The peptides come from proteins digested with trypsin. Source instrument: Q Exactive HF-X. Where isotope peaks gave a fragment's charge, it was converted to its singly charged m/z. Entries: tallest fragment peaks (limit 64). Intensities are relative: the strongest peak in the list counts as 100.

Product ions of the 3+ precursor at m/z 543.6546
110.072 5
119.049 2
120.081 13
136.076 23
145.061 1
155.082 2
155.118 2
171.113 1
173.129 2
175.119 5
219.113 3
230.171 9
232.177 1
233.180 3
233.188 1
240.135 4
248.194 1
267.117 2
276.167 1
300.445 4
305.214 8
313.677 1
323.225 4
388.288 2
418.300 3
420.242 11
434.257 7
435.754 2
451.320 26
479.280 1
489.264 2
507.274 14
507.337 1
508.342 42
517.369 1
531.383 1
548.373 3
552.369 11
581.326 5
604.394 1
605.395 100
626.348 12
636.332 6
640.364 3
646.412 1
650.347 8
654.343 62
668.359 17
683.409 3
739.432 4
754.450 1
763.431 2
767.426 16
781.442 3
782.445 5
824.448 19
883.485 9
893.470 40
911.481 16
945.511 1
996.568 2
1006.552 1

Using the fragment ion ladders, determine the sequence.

Precursor neutral mass is 1627.942 Da (m/z 543.6546, charge state 3+).

The y-ion series, read from the C-terminus, with a start of 19.018 (water plus a proton):
y1 451.320: +432.302 = K(+304.21)
y2 508.342: +57.022 = G
y3 605.395: +97.053 = P
Gap from the last y ion to MH+: 1023.55 = residues left unassigned

b series, N-terminal end first, starting from the mass of a proton (1.007):
b1 420.242: +419.235 = D with the terminal +304.21
b2 507.274: +87.032 = S
b3 654.343: +147.069 = F
b4 767.426: +113.083 = L/I
b5 824.448: +57.022 = G
b6 911.481: +87.033 = S

Across the two ladders, b 911.481 to the complement of y 605.395: 113.08 = L/I

The matching sequence is [+304.2071]-DSFLGSIPGK[+304.2071], which has a calculated mass of 1627.943 Da. Note that the steps do not separate L from I.

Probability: 99%
Identified fragments: imm. F at 120.081; int. GS at 145.061; int. PG at 155.082; int. LG at 171.113; whole tag at 305.214; b1 at 420.242; y1 at 451.320; a2 at 479.280; b2-H2O at 489.264; b2 at 507.274; y2 at 508.342; y3 at 605.395; a3 at 626.348; b3-H2O at 636.332; b3 at 654.343; a4 at 739.432; b4 at 767.426; b5 at 824.448; a6 at 883.485; b6-H2O at 893.470; b6 at 911.481; b7-H2O at 1006.552